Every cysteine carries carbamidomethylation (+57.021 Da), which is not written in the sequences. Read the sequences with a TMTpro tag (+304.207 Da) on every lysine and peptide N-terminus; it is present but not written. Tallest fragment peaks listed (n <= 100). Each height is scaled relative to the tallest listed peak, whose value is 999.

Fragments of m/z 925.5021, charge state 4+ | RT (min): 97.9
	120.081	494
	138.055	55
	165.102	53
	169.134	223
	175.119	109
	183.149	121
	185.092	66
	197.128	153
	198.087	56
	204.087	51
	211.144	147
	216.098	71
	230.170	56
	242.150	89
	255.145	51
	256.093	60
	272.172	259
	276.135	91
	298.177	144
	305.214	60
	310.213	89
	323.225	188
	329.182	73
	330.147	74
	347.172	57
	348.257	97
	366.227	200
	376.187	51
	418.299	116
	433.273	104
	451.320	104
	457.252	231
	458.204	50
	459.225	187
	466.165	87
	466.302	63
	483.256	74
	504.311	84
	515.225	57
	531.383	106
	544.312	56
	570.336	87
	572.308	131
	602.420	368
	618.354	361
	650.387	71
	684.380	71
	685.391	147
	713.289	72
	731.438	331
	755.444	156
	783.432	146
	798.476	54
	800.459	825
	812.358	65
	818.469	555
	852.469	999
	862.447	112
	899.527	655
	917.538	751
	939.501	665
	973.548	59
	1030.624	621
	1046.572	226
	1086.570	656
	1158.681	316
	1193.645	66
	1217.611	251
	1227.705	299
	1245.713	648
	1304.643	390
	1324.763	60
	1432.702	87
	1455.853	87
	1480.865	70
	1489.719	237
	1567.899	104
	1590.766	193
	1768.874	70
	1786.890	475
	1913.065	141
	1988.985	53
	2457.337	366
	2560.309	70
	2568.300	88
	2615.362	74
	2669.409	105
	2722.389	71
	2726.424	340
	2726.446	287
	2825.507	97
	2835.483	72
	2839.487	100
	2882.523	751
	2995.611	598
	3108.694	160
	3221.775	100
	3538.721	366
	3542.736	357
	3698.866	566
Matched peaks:
| m/z | ion |
|---|---|
| 852.469 | y8 |
| 800.459 | b5-H2O |
| 917.538 | b6 |
| 939.501 | y9 |
| 1086.570 | y10 |
| 899.527 | b6-H2O |
| 1245.713 | b9 |
| 1030.624 | b7 |
| 818.469 | b5 |
| 120.081 | Imm-F |
| 1786.890 | y17 |
| 1304.643 | y12 |
| 618.354 | b3 |
| 731.438 | b4 |
| 1158.681 | b8 |
| 1227.705 | b9-H2O |
| 272.172 | y2 |
| 1217.611 | y11 |
| 1489.719 | y14 |
| 457.252 | y4 |
| 169.134 | int(PV-CO) |
| 1590.766 | y15 |
| 197.128 | int(PV) |
| 211.144 | int(PL) |
| 298.177 | int(SPL) |
| 183.149 | int(PL-CO) |
| 175.119 | y1 |
| 433.273 | b1 |
| 242.150 | int(LQ) |
| 310.213 | int(PLV) |
| 1455.853 | b11 |
| 570.336 | y5 |
| 1432.702 | y13 |
| 504.311 | b2 |
| 483.256 | int(PVTGQ) |
| 329.182 | int(LQS) |
| 216.098 | int(QS) |
| 684.380 | y6 |
| 1768.874 | y17-H2O |
| 185.092 | int(SP) |
| 466.302 | int(PLVGV) |
| 305.214 | tag ion |
| 1324.763 | b10-H2O |
| 198.087 | int(QS-H2O) |
| 1988.985 | y19 |
| 255.145 | y2-NH3 |
Plausible peptides:
* QANISVLQSPLVGVTTPVTGQSMFSPANIGQPR [0.99]
Formula: C156[13C]7H269N43[15N]2O50S
From protein: Nucleoporin NUP35 (Nup35, Q68FY1)
Protein positions: 113-145
Species: Rattus norvegicus
Order not shown by the fragments: P10-L11, V12-V14, P17-V18, P26-A27, G30-Q31

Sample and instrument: Sample origin: Rattus norvegicus. Sample details: material: hippocampus; time: aged (70 weeks old at start); tmt mix: ethanol gavage and water gavage rats; fraction: 5. The proteins were cleaved with trypsin. Instrument used: Q Exactive HF.